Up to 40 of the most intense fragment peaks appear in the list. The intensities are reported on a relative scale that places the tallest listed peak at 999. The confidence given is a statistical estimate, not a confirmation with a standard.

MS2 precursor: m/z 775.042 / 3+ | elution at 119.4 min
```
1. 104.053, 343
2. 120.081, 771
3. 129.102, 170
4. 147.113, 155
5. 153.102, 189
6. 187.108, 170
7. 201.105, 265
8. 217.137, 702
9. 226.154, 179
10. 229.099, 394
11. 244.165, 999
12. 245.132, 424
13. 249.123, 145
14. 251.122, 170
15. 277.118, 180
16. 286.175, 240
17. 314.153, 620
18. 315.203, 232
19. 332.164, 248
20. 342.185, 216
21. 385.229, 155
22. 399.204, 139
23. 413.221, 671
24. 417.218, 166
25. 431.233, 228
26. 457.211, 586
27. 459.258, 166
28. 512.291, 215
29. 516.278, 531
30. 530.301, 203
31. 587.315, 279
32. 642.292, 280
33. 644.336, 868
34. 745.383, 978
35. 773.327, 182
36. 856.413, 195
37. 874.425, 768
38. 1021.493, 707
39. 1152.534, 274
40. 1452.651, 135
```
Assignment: MLSVVPMLN[+0.9840]GGAMFETGAGGSAPK
Conf.: 90%
Chemical formula: C100H163N25O32S3
Backbone bonds with an ion: 16 of 23
Neutral mass: 2322.104 Da
Peak assignments:
immonium M 104.053
immonium F 120.081
y1-H2O 129.102
y1 147.113
internal SV 187.108
internal PM-CO 201.105
a2 217.137
y2-H2O 226.154
internal PM 229.099
y2 244.165
b2 245.132
internal FE-CO 249.123
internal FE 277.118
internal SVV 286.175
b3-H2O 314.153
y3 315.203
b3 332.164
internal PML 342.185
b4-H2O 413.221
b4 431.233
internal PMLN[+0.9840] 457.211
y5 459.258
b5-H2O 512.291
y6 516.278
b5 530.301
y7 587.315
y8 644.336
y9 745.383
y10-H2O 856.413
y10 874.425
y11 1021.493
y12 1152.534
y16 1452.651

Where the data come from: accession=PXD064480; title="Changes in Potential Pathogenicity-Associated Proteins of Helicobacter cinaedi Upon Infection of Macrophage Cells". Biological source: Helicobacter cinaedi CCUG 18818 = ATCC BAA-847. The sample: strain: ATCC BAA-847. The proteins underwent trypsin digestion. Data were collected on Q Exactive HF.